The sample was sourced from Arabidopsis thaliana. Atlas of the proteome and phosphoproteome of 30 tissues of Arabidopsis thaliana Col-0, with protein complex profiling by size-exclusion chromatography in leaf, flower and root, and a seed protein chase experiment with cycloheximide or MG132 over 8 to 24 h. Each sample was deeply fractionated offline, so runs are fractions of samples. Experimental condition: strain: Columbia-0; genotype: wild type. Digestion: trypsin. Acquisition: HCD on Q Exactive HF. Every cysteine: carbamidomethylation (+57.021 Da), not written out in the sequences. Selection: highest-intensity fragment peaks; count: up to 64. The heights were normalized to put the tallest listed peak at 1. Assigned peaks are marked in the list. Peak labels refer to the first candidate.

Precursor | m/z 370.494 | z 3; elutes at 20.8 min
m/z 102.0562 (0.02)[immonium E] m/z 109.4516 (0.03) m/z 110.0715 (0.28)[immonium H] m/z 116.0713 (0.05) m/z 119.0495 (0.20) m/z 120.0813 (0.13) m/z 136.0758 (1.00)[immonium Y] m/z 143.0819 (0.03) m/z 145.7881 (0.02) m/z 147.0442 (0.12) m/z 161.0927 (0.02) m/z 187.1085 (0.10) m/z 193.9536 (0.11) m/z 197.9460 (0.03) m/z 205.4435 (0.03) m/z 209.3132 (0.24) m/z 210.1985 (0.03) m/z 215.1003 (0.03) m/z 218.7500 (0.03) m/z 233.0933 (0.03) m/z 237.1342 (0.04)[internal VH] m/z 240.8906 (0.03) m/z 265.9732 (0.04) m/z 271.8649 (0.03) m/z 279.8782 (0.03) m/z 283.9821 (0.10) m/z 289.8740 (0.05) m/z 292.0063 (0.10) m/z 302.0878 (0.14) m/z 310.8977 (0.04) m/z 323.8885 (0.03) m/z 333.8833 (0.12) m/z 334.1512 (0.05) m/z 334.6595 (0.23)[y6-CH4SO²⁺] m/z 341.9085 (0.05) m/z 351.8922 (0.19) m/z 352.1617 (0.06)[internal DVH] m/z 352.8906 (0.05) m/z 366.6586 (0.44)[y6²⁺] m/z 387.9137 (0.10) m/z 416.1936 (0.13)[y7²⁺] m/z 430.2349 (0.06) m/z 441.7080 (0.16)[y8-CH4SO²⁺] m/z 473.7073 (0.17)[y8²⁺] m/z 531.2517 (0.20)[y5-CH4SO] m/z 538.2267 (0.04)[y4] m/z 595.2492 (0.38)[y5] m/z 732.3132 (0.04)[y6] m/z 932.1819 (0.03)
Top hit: YDVHGEM(ox)SR
Estimated confidence: confident
Chemical formula: C45H68N14O17S | Intensity explained: 57% | Bonds covered: 5 of 8